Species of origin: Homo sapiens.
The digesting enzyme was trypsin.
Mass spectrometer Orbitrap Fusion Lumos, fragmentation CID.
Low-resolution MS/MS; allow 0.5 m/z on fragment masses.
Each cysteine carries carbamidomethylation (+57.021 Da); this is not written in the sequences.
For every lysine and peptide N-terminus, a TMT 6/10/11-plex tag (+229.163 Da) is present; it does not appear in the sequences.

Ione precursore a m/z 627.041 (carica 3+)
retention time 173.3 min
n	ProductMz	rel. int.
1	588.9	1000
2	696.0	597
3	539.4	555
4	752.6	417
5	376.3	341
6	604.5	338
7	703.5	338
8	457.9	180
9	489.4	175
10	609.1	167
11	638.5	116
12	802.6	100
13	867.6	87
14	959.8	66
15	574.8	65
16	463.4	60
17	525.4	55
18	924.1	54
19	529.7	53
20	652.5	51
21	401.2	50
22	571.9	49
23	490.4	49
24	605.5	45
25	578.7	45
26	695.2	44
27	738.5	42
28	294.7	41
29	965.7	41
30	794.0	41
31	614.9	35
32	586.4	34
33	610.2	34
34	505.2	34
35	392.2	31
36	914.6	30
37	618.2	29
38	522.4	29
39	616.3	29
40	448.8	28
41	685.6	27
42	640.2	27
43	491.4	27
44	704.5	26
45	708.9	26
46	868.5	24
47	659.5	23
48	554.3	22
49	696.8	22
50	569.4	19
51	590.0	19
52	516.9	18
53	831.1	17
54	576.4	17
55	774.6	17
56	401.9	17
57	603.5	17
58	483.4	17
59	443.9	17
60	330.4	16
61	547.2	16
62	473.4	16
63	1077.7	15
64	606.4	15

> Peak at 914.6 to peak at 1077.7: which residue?
gap=163.1; residue=tyrosine (Y); residue mass=163.1

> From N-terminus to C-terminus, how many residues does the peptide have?
12 residues long.

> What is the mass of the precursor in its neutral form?
The value is 1878.101 Da, the product of (m/z − 1.00728) and 3.

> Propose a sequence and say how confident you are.
YHISALYVVDLK, probability 99%

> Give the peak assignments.
b8^2 at 588.9 | b10^2 at 696.0 | b7^2 at 539.4 | b11^2 at 752.6 | y1 at 376.3 | y3 at 604.5 | y4 at 703.5 | b6^2 at 457.9 | y2 at 489.4 | b9^2 at 638.5 | y5 at 802.6 | y2 M+1 at 490.4 | y3 M+1 at 605.5 | y6 at 965.7 | b6 at 914.6 | y4-18 at 685.6 | y4 M+1 at 704.5 | b7 at 1077.7